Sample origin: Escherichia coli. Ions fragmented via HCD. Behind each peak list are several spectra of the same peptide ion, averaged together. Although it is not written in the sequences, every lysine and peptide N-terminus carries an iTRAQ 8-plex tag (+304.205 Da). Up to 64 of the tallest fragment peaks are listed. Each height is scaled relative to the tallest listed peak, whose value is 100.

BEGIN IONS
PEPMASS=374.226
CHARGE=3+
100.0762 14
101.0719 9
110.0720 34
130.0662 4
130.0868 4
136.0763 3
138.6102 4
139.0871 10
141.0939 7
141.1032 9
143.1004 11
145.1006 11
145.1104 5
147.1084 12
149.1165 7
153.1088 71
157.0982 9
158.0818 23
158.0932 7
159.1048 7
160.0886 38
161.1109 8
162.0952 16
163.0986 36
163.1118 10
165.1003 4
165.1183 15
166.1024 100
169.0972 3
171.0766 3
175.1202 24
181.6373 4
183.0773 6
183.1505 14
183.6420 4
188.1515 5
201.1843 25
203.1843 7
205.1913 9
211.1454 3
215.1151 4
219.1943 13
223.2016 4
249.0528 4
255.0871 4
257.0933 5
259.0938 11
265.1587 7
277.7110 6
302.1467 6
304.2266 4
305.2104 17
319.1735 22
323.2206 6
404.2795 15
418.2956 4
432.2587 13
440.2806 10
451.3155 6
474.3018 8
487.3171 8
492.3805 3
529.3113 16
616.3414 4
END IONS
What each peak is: 175.1202 -> y1 +R | 319.1735 -> y3 +SG | 160.0886 -> y3^2 | 432.2587 -> y4 +I | 529.3113 -> y5 +P | 265.1587 -> y5^2 | 616.3414 -> y6 +S | 404.2795 -> b1 +V | 158.0932 -> y1-17 | 215.1151 -> y2-17 | 302.1467 -> y3-17 | 487.3171 -> b2-18 | 305.2104 -> intact tag
Matches:
1. VTSPISGR | 99%
Elemental formula: C41[13C]7H85N14[15N]O15 | Calculated mass: 1119.6555 Da | Share of listed intensity explained: 23% | Bonds covered: 6 of 7 | Protein match: Multidrug efflux pump subunit AcrA (acrA, P0AE06) | Protein positions: 176-183 | Protein's organism: Escherichia coli | Order taken from the database: S6-G7